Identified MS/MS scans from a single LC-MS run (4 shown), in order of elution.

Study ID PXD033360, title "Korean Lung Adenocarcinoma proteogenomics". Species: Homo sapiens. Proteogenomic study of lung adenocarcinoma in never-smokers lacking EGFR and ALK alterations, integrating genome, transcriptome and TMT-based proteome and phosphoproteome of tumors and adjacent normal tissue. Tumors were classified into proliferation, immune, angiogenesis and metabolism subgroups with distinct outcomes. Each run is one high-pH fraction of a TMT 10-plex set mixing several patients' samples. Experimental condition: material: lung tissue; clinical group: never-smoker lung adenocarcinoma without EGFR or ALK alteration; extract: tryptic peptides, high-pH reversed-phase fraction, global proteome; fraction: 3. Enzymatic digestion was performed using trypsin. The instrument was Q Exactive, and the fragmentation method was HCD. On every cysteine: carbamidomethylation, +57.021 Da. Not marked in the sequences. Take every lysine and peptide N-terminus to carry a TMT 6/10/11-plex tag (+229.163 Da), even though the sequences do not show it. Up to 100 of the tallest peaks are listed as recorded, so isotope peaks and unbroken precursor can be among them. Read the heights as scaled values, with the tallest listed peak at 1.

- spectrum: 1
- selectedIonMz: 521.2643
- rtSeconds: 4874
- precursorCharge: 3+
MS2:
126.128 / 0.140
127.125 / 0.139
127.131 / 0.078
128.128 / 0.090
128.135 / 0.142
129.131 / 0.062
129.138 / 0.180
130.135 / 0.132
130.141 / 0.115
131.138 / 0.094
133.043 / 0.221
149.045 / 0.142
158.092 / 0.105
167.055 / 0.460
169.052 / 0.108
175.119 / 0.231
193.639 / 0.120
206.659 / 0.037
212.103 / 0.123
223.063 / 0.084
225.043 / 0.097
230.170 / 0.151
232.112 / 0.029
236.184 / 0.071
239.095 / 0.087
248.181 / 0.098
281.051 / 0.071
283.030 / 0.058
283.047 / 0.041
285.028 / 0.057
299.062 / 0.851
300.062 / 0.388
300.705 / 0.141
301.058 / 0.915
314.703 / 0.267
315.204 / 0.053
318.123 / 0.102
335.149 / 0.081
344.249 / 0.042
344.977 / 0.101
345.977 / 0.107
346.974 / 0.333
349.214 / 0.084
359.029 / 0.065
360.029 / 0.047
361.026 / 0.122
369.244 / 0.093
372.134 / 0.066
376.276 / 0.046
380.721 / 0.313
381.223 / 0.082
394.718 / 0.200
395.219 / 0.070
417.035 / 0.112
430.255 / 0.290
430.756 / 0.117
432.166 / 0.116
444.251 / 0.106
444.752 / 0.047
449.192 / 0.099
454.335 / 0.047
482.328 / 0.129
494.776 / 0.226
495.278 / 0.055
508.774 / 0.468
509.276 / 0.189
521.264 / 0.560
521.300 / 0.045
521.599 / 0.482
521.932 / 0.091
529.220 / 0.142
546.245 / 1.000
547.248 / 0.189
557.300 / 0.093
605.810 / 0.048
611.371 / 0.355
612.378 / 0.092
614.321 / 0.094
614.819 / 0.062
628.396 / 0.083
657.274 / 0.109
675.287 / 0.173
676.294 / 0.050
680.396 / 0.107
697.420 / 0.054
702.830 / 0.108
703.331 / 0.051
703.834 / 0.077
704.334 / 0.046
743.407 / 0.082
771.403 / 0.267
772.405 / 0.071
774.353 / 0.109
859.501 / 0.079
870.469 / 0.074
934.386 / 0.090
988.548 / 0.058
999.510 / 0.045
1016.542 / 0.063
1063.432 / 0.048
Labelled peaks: {"175.119": "y1 +R", "335.149": "y2 +C", "449.192": "y3 +N", "546.245": "y4 +P", "675.287": "y5 +E", "774.353": "y6 +V", "934.386": "y7 +C", "1063.432": "y8 +E", "193.639": "b1++ +R", "628.396": "b3 +LE", "314.703": "b3++", "394.718": "b4++ +C", "444.251": "b5++ +V", "1016.542": "b6 +E", "508.774": "b6++", "557.300": "b7++ +P", "614.321": "b8++ +N", "158.092": "y1-NH3", "318.123": "y2-NH3", "432.166": "y3-NH3", "529.220": "y4-NH3", "657.274": "y5-H2O", "482.328": "b2-NH3", "611.371": "b3-NH3", "771.403": "b4-NH3", "870.469": "b5-NH3", "999.510": "b6-NH3", "605.810": "b8-NH3++", "988.548": "a6", "521.264": "parent+++", "212.103": "internal-PN", "372.134": "internal-PNC", "133.043": "imm(C(cam))", "230.170": "tag ion", "126.128": "tag reporter", "127.125": "tag reporter", "127.131": "tag reporter", "128.128": "tag reporter", "128.135": "tag reporter", "129.131": "tag reporter", "129.138": "tag reporter", "130.135": "tag reporter", "130.141": "tag reporter", "131.138": "tag reporter", "315.204": "b3++ M+1", "395.219": "b4++ M+1", "444.752": "b5++ M+1", "509.276": "b6++ M+1", "521.599": "parent+++ M+1", "521.932": "parent+++ M+2", "547.248": "y4 M+1", "612.378": "b3-NH3 M+1", "614.819": "b8++ M+1", "676.294": "y5 M+1", "772.405": "b4-NH3 M+1"}
Peptide candidates:
#1 RLECVEPNCR 99%
Elemental formula: C60[13C]4H109N20[15N]O20S2 | Monoisotopic mass: 1560.7704 Da | Explained intensity: 56% | Residues whose order the peaks leave open: none

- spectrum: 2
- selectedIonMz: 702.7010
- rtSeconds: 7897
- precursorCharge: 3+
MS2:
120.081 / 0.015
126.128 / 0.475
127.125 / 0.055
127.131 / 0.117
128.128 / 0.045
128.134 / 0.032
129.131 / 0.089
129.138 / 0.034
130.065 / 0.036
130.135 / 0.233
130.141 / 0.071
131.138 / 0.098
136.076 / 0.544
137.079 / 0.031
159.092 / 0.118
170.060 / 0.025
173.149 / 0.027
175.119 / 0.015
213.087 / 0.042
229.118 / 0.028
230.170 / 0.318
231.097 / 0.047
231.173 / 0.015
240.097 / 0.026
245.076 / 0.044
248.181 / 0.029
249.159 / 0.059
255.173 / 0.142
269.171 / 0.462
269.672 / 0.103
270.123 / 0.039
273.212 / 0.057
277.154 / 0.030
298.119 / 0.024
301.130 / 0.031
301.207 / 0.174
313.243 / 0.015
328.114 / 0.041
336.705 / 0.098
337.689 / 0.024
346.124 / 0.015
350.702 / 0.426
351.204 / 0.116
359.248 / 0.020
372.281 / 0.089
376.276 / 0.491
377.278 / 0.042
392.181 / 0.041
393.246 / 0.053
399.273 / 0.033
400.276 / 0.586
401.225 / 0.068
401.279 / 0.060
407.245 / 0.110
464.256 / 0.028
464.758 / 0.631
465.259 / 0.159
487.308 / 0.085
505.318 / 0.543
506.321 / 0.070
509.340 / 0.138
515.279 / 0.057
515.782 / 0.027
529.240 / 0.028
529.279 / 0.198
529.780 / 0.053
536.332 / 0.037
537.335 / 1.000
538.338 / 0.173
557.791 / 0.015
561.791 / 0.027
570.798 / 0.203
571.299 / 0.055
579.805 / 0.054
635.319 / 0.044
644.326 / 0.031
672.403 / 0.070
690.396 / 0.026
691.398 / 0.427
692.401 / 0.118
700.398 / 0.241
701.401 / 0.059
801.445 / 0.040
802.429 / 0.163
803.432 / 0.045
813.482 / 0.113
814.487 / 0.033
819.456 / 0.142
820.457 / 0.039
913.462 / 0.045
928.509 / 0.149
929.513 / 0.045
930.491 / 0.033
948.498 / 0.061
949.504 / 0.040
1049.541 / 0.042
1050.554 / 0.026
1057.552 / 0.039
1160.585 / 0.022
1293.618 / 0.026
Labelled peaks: {"376.276": "y1 +K", "505.318": "y2 +E", "691.398": "y3 +W", "819.456": "y4 +Q", "948.498": "y5 +E", "1049.541": "y6 +T", "1293.618": "y8 +DE", "301.207": "b1 +A", "400.276": "b2 +V", "537.335": "b3 +H", "269.171": "b3++", "700.398": "b4 +Y", "350.702": "b4++", "813.482": "b5 +L", "407.245": "b5++", "928.509": "b6 +D", "464.758": "b6++", "1057.552": "b7 +E", "529.279": "b7++", "579.805": "b8++ +T", "644.326": "b9++ +E", "359.248": "y1-NH3", "487.308": "y2-H2O", "337.689": "y3-NH3++", "801.445": "y4-H2O", "802.429": "y4-NH3", "401.225": "y4-H2O++", "930.491": "y5-H2O", "1160.585": "y7-H2O", "570.798": "b8-H2O++", "635.319": "b9-H2O++", "273.212": "a1", "372.281": "a2", "509.340": "a3", "672.403": "a4", "213.087": "internal-ET-H2O", "229.118": "internal-LD", "231.097": "internal-ET", "245.076": "internal-DE", "249.159": "internal-YL-CO", "277.154": "internal-YL", "301.130": "internal-HY", "328.114": "internal-DET-H2O", "346.124": "internal-DET", "392.181": "internal-YLD", "529.240": "internal-HYLD", "136.076": "imm(Y)", "159.092": "imm(W)", "230.170": "tag ion", "126.128": "tag reporter", "127.125": "tag reporter", "127.131": "tag reporter", "128.128": "tag reporter", "128.134": "tag reporter", "129.131": "tag reporter", "129.138": "tag reporter", "130.135": "tag reporter", "130.141": "tag reporter", "131.138": "tag reporter", "137.079": "imm(Y) M+1", "231.173": "tag ion M+1", "269.672": "b3++ M+1", "351.204": "b4++ M+1", "377.278": "y1 M+1", "401.279": "b2 M+1", "465.259": "b6++ M+1", "506.321": "y2 M+1", "529.780": "b7++ M+1", "538.338": "b3 M+1", "571.299": "b8-H2O++ M+1", "692.401": "y3 M+1", "701.401": "b4 M+1", "803.432": "y4-NH3 M+1", "814.487": "b5 M+1", "820.457": "y4 M+1", "929.513": "b6 M+1", "949.504": "y5 M+1"}
Peptide candidates:
#1 AVHYLDETEQWEK 99%
Elemental formula: C90[13C]8H146N20[15N]2O29 | Monoisotopic mass: 2105.0835 Da | Explained intensity: 93% | Protein: Complement C3 (C3, P01024) | Position in protein: 1024-1036 | Residues whose order the peaks leave open: none

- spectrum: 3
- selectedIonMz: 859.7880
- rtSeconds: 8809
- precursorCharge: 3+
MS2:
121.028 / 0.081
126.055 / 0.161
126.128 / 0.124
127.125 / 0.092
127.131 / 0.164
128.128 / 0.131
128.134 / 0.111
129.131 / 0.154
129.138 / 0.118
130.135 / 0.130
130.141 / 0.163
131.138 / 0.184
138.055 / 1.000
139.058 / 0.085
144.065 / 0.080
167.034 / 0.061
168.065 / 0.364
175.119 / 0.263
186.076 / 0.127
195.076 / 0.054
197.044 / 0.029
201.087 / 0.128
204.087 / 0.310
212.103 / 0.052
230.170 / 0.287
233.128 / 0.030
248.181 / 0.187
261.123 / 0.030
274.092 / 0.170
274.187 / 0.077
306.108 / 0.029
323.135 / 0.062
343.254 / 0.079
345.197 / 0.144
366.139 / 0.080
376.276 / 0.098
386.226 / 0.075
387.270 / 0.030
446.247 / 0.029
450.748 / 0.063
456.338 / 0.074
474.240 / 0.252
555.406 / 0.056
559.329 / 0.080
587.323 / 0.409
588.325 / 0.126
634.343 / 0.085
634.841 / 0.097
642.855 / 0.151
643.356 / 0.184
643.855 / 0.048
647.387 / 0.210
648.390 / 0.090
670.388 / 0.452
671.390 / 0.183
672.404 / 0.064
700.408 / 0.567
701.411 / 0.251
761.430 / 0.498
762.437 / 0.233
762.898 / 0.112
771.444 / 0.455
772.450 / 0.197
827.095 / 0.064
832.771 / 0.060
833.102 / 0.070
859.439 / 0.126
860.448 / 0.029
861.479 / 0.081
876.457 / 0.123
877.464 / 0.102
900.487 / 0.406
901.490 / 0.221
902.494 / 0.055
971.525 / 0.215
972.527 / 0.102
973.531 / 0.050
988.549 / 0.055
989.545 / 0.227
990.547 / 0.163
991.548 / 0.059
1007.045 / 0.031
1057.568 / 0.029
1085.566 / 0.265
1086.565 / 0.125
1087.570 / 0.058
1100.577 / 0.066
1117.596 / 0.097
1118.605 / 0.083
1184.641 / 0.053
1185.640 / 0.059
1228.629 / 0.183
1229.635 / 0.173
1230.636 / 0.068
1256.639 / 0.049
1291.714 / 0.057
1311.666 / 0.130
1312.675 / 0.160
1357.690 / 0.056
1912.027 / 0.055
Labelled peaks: {"175.119": "y1 +R", "274.187": "y2 +V", "387.270": "y3 +I", "647.387": "y5 +PY", "761.430": "y6 +N", "876.457": "y7 +D", "989.545": "y8 +L", "1117.596": "y9 +Q", "345.197": "b1 +D", "474.240": "b2 +E", "587.323": "b3 +L", "700.408": "b4 +L", "771.444": "b5 +A", "900.487": "b6 +E", "971.525": "b7 +A", "1085.566": "b8 +N", "1184.641": "b9 +V", "1100.577": "y9-NH3", "1228.629": "y10-NH3", "446.247": "a2", "559.329": "a3", "1057.568": "a8", "201.087": "internal-AE", "212.103": "internal-NP", "233.128": "internal-PY-CO", "261.123": "internal-PY", "230.170": "tag ion", "126.128": "tag reporter", "127.125": "tag reporter", "127.131": "tag reporter", "128.128": "tag reporter", "128.134": "tag reporter", "129.131": "tag reporter", "129.138": "tag reporter", "130.135": "tag reporter", "130.141": "tag reporter", "131.138": "tag reporter", "588.325": "b3 M+1", "648.390": "y5 M+1", "701.411": "b4 M+1", "762.437": "y6 M+1", "772.450": "b5 M+1", "877.464": "y7 M+1", "901.490": "b6 M+1", "902.494": "b6 M+2", "972.527": "b7 M+1", "973.531": "b7 M+2", "990.547": "y8 M+1", "991.548": "y8 M+2", "1086.565": "b8 M+1", "1087.570": "b8 M+2", "1118.605": "y9 M+1", "1185.640": "b9 M+1", "1229.635": "y10-NH3 M+1", "1230.636": "y10-NH3 M+2"}
Peptide candidates:
#1 DELLAEANVM(+15.99)QQLDNPYIVR isolated at M+1 90%
Elemental formula: C109[13C]4H183N28[15N]O37S | Monoisotopic mass: 2575.3155 Da | Explained intensity: 61% | Protein: Tyrosine-protein kinase SYK (SYK, P43405) | Position in protein: 415-434 | Residues whose order the peaks leave open: M10-Q11, P16-Y17

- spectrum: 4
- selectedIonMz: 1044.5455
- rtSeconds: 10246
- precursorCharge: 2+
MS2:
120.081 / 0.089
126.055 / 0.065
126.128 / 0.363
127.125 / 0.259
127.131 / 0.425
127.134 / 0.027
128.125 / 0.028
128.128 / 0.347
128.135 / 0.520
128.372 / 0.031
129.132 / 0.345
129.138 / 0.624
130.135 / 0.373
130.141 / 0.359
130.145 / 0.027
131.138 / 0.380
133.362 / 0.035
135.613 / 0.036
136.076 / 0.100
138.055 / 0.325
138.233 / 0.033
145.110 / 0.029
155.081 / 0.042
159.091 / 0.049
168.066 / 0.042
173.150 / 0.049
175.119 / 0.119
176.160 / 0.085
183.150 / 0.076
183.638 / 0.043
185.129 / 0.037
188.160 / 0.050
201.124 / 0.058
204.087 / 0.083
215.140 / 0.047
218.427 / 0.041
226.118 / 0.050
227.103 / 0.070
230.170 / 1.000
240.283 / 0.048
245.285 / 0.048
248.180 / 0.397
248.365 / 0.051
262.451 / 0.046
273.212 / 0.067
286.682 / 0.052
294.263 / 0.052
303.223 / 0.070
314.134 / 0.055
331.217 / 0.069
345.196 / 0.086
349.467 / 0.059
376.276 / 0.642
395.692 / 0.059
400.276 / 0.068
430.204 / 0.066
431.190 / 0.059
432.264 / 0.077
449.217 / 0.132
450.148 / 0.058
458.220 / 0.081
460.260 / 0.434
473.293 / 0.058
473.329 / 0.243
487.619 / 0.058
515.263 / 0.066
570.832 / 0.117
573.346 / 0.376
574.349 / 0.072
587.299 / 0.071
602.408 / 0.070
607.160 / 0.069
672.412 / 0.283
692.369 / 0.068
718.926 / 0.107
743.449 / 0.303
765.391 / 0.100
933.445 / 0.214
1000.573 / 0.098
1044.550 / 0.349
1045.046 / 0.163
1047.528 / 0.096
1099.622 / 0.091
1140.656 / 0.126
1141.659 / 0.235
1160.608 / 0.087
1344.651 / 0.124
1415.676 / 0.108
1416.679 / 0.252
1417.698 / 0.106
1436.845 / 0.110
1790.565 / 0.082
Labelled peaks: {"175.119": "y1 +R", "1344.651": "y12", "1415.676": "y13 +A", "331.217": "b1 +T", "460.260": "b2 +E", "573.346": "b3 +L", "672.412": "b4 +V", "743.449": "b5 +A", "1000.573": "b7 +WA", "1099.622": "b8 +V", "430.204": "y4-NH3", "303.223": "a1", "432.264": "a2", "159.091": "imm(W)", "230.170": "tag ion", "126.128": "tag reporter", "127.125": "tag reporter", "127.131": "tag reporter", "127.134": "tag reporter", "128.125": "tag reporter", "128.128": "tag reporter", "128.135": "tag reporter", "129.132": "tag reporter", "129.138": "tag reporter", "130.135": "tag reporter", "130.141": "tag reporter", "130.145": "tag reporter", "131.138": "tag reporter", "574.349": "b3 M+1", "1416.679": "y13 M+1"}
Peptide candidates:
#1 TELVAWAVSNWGPNSAR isolated at M+1 99%
Elemental formula: C91[13C]4H144N25[15N]O27 | Monoisotopic mass: 2086.0799 Da | Explained intensity: 55% | Protein: 4-galactosyl-N-acetylglucosaminide 3-alpha-L-fucosyltransferase FUT6 (FUT6, P51993) | Position in protein: 189-205 | Residues whose order the peaks leave open: W6-A7, S9-A16